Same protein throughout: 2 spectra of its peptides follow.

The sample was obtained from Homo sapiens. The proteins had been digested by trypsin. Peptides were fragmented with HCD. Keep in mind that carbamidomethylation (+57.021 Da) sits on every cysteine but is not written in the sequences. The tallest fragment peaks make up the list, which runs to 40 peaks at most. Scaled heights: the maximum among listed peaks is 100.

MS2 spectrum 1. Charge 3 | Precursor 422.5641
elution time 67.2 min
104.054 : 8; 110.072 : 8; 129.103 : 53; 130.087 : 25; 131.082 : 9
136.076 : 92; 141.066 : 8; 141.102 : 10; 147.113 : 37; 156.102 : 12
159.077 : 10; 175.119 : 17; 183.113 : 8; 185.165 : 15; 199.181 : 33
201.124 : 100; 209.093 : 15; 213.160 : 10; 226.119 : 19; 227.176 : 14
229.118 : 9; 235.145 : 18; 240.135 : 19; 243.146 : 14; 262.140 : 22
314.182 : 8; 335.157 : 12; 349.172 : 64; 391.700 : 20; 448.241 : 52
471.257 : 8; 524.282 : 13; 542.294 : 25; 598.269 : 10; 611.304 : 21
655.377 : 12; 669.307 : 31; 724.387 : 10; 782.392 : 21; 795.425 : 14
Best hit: DINKALYVSDK
Confidence in the match: 99%
Could also be: nothing close
Ions assigned: y1-H2O+ at 129.103, y1-NH3+ at 130.087, imm. Y at 136.076, y1+ at 147.113, a2+ at 201.124, b2+ at 229.118, internal NK at 243.146, y2+ at 262.140, internal NKA at 314.182, y3+ at 349.172, y4+ at 448.241, b4+ at 471.257, b5-H2O+ at 524.282, b5+ at 542.294, y5+ at 611.304, b6+ at 655.377, y6+ at 724.387, y7+ at 795.425

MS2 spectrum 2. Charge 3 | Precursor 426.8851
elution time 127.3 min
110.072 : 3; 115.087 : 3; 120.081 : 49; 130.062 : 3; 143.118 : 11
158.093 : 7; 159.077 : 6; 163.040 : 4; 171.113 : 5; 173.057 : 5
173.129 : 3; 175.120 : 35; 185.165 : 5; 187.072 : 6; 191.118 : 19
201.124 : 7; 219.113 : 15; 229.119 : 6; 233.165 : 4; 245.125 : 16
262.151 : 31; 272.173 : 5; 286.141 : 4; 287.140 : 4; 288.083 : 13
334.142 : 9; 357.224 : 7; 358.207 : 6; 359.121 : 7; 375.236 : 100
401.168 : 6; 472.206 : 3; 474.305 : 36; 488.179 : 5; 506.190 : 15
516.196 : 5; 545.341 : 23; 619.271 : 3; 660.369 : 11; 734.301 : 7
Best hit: FADGDLDAVLSR
Confidence in the match: 99%
Could also be: nothing close
Ions assigned: imm. F at 120.081, internal AV-CO at 143.118, y1-NH3+ at 158.093, internal AD-CO at 159.077, internal AV at 171.113, internal DG at 173.057, internal LS-CO at 173.129, y1+ at 175.120, internal AD at 187.072, a2+ at 191.118, internal LS at 201.124, b2+ at 219.113, internal DL at 229.119, y2-NH3+ at 245.125, y2+ at 262.151, internal GDL at 286.141, internal DGD at 288.083, b3+ at 334.142, y3-H2O+ at 357.224, y3-NH3+ at 358.207, internal ADGD at 359.121, y3+ at 375.236, internal DGDL at 401.168, y4+ at 474.305, b5-H2O+ at 488.179, b5+ at 506.190, y5+ at 545.341, b6+ at 619.271, y6+ at 660.369, b7+ at 734.301

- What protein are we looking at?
  Cytosolic 10-formyltetrahydrofolate dehydrogenase (ALDH1L1, O75891).

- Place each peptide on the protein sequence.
  FADGDLDAVLSR (815-826), DINKALYVSDK (842-852).

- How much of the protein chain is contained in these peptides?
  3% of the protein: 23 of 902 residues.